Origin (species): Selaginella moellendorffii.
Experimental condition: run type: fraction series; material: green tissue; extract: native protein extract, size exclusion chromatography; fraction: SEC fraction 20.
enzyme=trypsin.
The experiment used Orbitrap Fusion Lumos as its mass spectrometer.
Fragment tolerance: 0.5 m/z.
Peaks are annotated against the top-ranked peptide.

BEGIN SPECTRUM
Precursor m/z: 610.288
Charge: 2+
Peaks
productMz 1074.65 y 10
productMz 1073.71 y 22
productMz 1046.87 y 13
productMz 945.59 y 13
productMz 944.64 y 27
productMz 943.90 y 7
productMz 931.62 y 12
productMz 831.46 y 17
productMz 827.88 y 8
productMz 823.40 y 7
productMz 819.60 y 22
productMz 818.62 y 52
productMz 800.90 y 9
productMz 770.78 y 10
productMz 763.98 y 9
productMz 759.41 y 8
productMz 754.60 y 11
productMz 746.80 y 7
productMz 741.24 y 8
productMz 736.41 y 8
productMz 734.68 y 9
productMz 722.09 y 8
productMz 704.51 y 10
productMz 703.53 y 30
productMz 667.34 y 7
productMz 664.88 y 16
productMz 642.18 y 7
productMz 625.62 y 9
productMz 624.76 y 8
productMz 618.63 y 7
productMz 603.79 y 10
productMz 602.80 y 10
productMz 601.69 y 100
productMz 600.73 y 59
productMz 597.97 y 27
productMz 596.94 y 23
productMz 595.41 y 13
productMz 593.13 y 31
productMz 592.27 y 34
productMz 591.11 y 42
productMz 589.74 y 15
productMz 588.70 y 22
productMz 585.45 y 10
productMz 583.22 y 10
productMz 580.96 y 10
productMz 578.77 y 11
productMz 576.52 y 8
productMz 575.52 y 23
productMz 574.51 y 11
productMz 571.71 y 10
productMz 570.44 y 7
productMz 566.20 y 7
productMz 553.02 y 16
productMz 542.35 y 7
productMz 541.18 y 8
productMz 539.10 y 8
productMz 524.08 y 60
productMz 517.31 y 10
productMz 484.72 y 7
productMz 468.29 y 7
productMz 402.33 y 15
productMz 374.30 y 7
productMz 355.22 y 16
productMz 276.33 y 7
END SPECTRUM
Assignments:
* 276.33 = y2
* 575.52 = y4
* 703.53 = y5
* 818.62 = y6
* 931.62 = y7
* 524.08 = y8²⁺
* 402.33 = b3
* 517.31 = b4
* 831.46 = b6
* 944.64 = b7
* 1073.71 = b8
* 374.30 = a3
* 601.69 = p-H2O²⁺
* 576.52 = y4 M+1
* 704.51 = y5 M+1
* 819.60 = y6 M+1
* 945.59 = b7 M+1
* 1074.65 = b8 M+1
Peptide call: [Acetyl]-MDLDQWIEK (confident, 99%)
Mods: acetylation on the N-terminus | Calculated monoisotopic mass: 1218.5591 Da | Intensity explained: 42% | Cleavages seen: 8 of 8 | Neutral mass: 1218.561 Da